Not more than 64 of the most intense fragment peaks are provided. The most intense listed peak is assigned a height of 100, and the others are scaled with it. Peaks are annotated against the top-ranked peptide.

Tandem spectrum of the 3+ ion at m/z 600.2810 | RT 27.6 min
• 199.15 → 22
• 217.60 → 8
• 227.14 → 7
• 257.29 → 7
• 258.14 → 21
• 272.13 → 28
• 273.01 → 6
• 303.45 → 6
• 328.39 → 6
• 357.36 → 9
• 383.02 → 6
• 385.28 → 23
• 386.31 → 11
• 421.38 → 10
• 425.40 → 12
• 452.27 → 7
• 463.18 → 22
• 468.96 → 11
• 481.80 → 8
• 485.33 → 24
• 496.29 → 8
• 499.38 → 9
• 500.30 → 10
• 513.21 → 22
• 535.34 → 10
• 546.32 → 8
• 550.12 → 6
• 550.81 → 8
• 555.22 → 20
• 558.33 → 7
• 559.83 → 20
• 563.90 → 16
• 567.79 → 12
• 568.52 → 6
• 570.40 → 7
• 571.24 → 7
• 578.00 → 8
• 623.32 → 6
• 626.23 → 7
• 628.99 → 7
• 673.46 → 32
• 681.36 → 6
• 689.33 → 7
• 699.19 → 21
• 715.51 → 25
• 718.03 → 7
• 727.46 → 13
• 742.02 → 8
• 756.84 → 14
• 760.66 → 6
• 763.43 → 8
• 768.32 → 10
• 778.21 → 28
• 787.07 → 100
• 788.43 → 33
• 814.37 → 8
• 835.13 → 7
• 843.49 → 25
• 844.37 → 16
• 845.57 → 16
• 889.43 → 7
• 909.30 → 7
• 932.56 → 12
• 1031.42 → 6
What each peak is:
mz,ion
199.15,a2+
227.14,b2+
257.29,y4++
272.13,y2+
328.39,b3+
385.28,y3+
425.40,b7-H2O++
468.96,b8-H2O++
496.29,y4-NH3+
513.21,y4+
563.90,b10++
673.46,y5+
689.33,b6-H2O+
727.46,y12-H2O++
787.07,y13++
788.43,y6+
843.49,y14++
932.56,y8+
Suggested sequence: LLTQHNC[+57.0215]SGDC[+57.0215]QLPR
Reliability: 99%
Other candidates: none found
Modified residues: carbamidomethylation on C7 and carbamidomethylation on C11
Precursor error: -2.1 ppm
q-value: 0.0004
Protein: Lipid droplet assembly factor 1 (A0A8D0TT14)
Protein positions: 136-150
Species: Sus scrofa

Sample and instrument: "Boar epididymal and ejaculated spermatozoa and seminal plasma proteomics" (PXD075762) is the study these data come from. The sample was prepared from Sus scrofa domesticus. Sample details: strain: Pietrain; material: epididymal spermatozoa; health: mature fertile; fraction: gel band 16; extract: SDS extraction, SDS-PAGE in-gel tryptic digest. Protease for the digest: trypsin. Instrument = LTQ Orbitrap Velos; fragmentation = CID. The fragment scans are low resolution (about ±0.5 m/z).